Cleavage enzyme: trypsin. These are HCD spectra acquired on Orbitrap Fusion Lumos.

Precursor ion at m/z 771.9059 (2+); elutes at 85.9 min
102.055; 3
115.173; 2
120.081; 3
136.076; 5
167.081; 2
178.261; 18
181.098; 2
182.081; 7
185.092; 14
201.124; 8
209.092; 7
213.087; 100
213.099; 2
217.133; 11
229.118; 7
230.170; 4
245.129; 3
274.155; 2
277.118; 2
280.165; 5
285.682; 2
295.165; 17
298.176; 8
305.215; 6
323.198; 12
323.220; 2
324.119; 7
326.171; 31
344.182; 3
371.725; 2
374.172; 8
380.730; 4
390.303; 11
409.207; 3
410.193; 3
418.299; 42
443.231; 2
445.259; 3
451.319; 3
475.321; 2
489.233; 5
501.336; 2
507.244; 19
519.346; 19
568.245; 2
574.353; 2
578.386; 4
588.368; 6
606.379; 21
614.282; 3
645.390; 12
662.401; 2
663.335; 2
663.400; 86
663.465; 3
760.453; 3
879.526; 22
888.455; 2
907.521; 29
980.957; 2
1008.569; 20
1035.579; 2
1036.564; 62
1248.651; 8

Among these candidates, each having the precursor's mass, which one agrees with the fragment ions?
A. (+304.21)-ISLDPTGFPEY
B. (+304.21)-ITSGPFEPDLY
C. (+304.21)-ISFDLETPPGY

The peptide is (+304.21)-ITSGPFEPDLY (B). b and y ions with a match: 2 for A, 12 for B and 2 for C.

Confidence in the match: very strong
Interpreted peaks: 182.08 [y1]; 295.17 [y2]; 410.19 [y3]; 507.24 [y4]; 418.30 [b1]; 519.35 [b2]; 606.38 [b3]; 663.40 [b4]; 760.45 [b5]; 907.52 [b6]; 1036.56 [b7]; 1248.65 [b9]; 489.23 [y4-18]; 501.34 [b2-18]; 588.37 [b3-18]; 645.39 [b4-18]; 390.30 [a1]; 578.39 [a3]; 879.53 [a6]; 1008.57 [a7]; 185.09 [PD-28 internal]; 201.12 [DL-28 internal]; 213.09 [PD internal]; 217.13 [PF-28 internal]; 229.12 [DL internal]; 245.13 [PF internal]; 277.12 [FE internal]; 326.17 [PDL internal]; 374.17 [PFE internal]; 102.06 [immonium E]; 120.08 [immonium F]; 136.08 [immonium Y]; 305.22 [cleaved tag]